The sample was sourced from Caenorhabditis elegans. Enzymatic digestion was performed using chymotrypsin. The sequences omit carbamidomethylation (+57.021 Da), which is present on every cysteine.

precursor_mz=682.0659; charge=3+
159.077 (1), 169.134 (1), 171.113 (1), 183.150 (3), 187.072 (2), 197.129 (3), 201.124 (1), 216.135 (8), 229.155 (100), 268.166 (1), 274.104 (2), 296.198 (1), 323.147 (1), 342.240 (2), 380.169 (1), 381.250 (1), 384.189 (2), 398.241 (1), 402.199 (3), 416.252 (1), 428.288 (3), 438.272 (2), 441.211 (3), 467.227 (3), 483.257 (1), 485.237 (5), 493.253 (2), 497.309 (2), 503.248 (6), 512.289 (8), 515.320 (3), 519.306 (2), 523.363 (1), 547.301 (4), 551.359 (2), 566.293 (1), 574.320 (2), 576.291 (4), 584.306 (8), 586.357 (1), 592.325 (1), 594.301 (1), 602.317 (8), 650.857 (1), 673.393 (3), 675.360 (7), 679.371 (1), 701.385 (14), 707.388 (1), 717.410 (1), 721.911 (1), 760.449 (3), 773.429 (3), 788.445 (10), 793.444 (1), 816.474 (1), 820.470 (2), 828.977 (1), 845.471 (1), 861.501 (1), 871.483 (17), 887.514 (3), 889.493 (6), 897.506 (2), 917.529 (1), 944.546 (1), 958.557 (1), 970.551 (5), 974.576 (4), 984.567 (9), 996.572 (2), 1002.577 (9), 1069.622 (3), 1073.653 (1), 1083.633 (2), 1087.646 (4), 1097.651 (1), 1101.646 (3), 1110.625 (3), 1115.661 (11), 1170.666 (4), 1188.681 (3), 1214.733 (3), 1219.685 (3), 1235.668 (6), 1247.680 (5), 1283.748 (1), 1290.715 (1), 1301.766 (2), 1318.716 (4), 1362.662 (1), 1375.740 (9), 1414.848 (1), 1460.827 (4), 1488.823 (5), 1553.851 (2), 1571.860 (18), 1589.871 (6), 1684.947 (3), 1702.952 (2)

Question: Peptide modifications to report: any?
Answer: The answer is no.

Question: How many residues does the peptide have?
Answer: Residues: 21.

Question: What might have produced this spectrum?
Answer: DASKTVVPVVGGHAGITIIPL
Reliability: near certain

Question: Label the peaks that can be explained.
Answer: 229.16 y2, 1571.86 b17-H2O, 701.39 b7, 1375.74 b15, 216.14 int. SK, 584.31 b6-H2O, 602.32 b6, 503.25 b5, 1589.87 b17, 1247.68 b13, 485.24 b5-H2O, 1488.82 b16, 1318.72 b14, 547.30 b12-NH3++, 1460.83 a16, 428.29 int. KTVV, 402.20 b4, 673.39 a7, 1110.63 b12, 1684.95 b18-H2O, 197.13 int. VP, 1219.69 a13, 384.19 b4-H2O, 574.32 a6, 187.07 b2, 342.24 y3, 897.51 b9, 996.57 b10, 274.10 b3, 1702.95 b18, 296.20 int. VVP, 323.15 int. GGHA, 1290.72 a14, 201.12 int. TV, 169.13 int. VP-CO, 416.25 int. SKTV, 650.86 b14-H2O++, 171.11 int. GI, 679.37 b15-H2O++, 159.08 a2